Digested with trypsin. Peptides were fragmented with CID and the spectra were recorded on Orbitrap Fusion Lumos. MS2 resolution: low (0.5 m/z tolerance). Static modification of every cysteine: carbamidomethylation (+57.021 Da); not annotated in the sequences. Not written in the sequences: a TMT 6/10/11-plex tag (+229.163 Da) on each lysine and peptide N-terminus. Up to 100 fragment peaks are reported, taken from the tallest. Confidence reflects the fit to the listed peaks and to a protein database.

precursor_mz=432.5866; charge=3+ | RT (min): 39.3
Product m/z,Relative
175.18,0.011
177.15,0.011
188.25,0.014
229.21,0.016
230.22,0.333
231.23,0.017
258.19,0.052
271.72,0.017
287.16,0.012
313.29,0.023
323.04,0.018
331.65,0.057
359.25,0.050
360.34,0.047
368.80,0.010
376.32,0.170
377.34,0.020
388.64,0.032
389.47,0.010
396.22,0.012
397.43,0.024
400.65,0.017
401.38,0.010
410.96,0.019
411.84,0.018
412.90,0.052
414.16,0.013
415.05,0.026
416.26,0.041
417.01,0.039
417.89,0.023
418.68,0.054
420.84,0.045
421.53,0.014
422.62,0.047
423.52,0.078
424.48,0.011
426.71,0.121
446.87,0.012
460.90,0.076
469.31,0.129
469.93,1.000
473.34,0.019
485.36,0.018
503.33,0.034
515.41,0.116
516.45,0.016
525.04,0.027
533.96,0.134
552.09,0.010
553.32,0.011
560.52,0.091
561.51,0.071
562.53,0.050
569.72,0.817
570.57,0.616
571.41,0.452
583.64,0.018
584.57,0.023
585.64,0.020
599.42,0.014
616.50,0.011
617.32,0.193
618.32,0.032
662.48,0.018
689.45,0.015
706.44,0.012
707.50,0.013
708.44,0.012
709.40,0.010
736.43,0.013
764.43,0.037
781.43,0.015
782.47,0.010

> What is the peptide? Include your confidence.
EGSGGFRK
Certainty: 0.99
Next best: none in contention

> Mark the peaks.
mz,ion
376.32,y1
377.34,y1 iso1
397.43,y5++
416.26,b2
426.71,p-H2O+++
469.31,y7++
503.33,b3
515.41,y2-NH3
516.45,y2-NH3 iso1
560.52,b4
617.32,b5
618.32,b5 iso1
764.43,b6

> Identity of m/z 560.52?
Ion: b4. m/z: 560.52. Corresponds to the first 4 residues (EGSG), charge 1+.

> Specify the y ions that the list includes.
y1, y5 and y7.

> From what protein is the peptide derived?
Translin-associated protein X (TSNAX, Q99598), residues 5 to 12.

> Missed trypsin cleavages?
Yes, 1: after R7.